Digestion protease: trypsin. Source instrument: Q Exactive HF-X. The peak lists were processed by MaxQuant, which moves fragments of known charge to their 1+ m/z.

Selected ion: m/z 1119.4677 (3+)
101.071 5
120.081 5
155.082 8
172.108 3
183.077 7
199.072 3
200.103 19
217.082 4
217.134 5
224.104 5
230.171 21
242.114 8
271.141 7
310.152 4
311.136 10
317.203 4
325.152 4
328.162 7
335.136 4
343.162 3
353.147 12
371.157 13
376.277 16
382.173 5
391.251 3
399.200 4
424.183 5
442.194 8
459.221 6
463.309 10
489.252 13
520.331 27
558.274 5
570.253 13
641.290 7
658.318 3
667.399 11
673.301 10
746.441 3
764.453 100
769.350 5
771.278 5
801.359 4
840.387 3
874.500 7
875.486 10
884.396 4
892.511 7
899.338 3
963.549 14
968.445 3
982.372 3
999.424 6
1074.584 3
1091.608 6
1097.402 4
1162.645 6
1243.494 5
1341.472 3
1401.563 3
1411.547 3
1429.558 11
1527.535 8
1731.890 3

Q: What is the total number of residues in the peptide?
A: A total of 27 residues.

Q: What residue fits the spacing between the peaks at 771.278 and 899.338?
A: They sit 128.060 apart, and that matches glutamine (Q) (residue mass 128.059).

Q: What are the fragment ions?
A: y1 376.277 | y2 463.309 | y3 520.331 | y4 667.399 | y5 764.453 | y6 892.511 | y7 963.549 | y8 1091.608 | y9 1162.645 | y15 1731.890 | b1 317.203 | b3 489.252 | b5 771.278 | b6 899.338 | y5-H2O 746.441 | y6-H2O 874.500 | y6-NH3 875.486 | y8-NH3 1074.584 | b4-H3PO4 558.274 | b5-H3PO4 673.301 | b6-H3PO4 801.359 | b7-H3PO4 982.372 | b8-H3PO4 1097.402 | b10-H3PO4 1341.472 | b12-H3PO4 1527.535 | internal PG 155.082 | internal AQ-CO 172.108 | internal SE-H2O 199.072 | internal AQ 200.103 | internal SE 217.082 | internal PGS-H2O 224.104 | internal PGS 242.114 | internal AQA 271.141 | internal QAQ 328.162 | internal EPGS 371.157 | internal AQAQ 399.200 | internal PGSEA 442.194 | internal PGSEAQ 570.253 | immonium Q 101.071 | immonium F 120.081 | intact tag 230.171

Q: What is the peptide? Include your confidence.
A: (tmt)-SGDS(ph)DQT(ph)DEDGEPGSEAQAQAQPFGSK(tmt), probability 0.99

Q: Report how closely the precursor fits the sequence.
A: Theory gives m/z 1119.4676; the error is then +0.1 ppm.

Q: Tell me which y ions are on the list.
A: y1, y2, y3, y4, y5, y6, y7, y8, y9 and y15.